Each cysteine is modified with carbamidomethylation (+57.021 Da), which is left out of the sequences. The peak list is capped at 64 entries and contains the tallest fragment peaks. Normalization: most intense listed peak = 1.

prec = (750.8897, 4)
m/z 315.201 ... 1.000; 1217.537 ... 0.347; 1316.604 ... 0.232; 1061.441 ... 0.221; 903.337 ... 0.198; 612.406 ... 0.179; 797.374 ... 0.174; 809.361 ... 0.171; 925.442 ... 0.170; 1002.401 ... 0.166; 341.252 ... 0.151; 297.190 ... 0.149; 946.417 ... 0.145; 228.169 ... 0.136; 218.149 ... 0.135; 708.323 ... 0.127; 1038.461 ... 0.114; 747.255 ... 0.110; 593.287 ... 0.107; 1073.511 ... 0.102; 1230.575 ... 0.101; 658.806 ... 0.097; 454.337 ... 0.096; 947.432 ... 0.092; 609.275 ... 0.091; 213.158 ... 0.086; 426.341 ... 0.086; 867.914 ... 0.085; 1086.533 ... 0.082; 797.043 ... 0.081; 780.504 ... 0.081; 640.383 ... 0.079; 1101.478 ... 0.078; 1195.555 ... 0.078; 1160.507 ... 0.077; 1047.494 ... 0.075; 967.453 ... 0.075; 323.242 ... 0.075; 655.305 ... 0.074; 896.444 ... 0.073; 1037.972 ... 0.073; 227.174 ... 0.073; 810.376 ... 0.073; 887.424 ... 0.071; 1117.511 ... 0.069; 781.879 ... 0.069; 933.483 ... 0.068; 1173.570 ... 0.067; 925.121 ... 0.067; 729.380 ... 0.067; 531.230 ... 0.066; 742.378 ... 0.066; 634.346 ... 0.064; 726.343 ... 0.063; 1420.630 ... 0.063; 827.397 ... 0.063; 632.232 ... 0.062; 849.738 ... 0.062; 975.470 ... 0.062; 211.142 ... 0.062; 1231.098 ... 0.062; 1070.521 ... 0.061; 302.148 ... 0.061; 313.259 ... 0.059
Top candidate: KVIISAPAKNEDATFVVGVN[+0.9840]HTDYDPAK
Chance of being right: 0.99
Modified residues: deamidation on N20
Precursor mass error: +1.9 ppm
Bond coverage: 19 of 27
Measured neutral mass: 2999.530 Da
Labelled peaks: 211.142 b2-NH3; 213.158 internal VI; 218.149 y2; 227.174 internal II; 228.169 b2; 297.190 y3-H2O; 313.259 a3; 315.201 y3; 323.242 b3-H2O; 341.252 b3; 426.341 a4; 454.337 b4; 531.230 y9²⁺; 593.287 y5; 609.275 y11²⁺; 612.406 b6; 655.305 internal PAKNED; 658.806 y12²⁺; 708.323 y6; 780.504 b8; 781.879 y14²⁺; 797.043 y22³⁺; 797.374 y22³⁺ 13C; 809.361 y7; 849.738 y24³⁺; 867.914 y16²⁺; 887.424 y25³⁺; 925.121 y26³⁺; 925.442 y17²⁺; 946.417 y8; 1037.972 y19-H2O²⁺; 1038.461 y19-NH3²⁺; 1061.441 y9; 1160.507 y10; 1217.537 y11; 1230.575 y23²⁺; 1316.604 y12

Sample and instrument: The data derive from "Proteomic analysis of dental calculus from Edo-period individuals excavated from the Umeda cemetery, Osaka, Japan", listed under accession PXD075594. Sample details: organism: Homo sapiens; material: dental calculus (archaeological). The digesting enzyme was trypsin. Recorded with HCD fragmentation (instrument: Q Exactive Plus).